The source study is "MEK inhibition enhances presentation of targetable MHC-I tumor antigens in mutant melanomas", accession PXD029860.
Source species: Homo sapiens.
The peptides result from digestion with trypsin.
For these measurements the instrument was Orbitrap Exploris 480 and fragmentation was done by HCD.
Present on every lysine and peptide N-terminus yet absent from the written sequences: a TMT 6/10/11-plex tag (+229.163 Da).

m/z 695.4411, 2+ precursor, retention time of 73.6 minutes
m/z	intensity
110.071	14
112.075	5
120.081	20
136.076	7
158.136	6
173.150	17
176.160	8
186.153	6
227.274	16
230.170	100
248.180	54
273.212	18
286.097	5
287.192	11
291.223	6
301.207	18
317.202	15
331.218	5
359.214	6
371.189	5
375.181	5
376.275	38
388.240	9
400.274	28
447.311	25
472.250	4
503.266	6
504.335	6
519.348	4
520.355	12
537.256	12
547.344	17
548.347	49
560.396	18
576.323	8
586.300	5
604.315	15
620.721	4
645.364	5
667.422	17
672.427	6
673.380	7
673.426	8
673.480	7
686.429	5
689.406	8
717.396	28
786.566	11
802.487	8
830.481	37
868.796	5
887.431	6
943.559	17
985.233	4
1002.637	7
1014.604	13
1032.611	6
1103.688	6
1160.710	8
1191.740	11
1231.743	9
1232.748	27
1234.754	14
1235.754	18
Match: GTSELLLAK
Reliability: secure, 99%
Other contenders: none close
PTMs: only the fixed ones
Bond coverage: 7 of 8
Order not shown by the fragments: S3-E4
Peak annotations: 230.170 (whole tag) | 376.275 (y1) | 830.481 (b6) | 717.396 (b5) | 447.311 (y2) | 560.396 (y3) | 943.559 (b7) | 604.315 (b4) | 1014.604 (b8) | 786.566 (y5) | 287.192 (b1) | 388.240 (b2) | 802.487 (a6) | 689.406 (a5) | 576.323 (a4) | 673.480 (y4) | 1002.637 (y7) | 1103.688 (y8) | 586.300 (b4-H2O) | 686.429 (precursor-H2O++)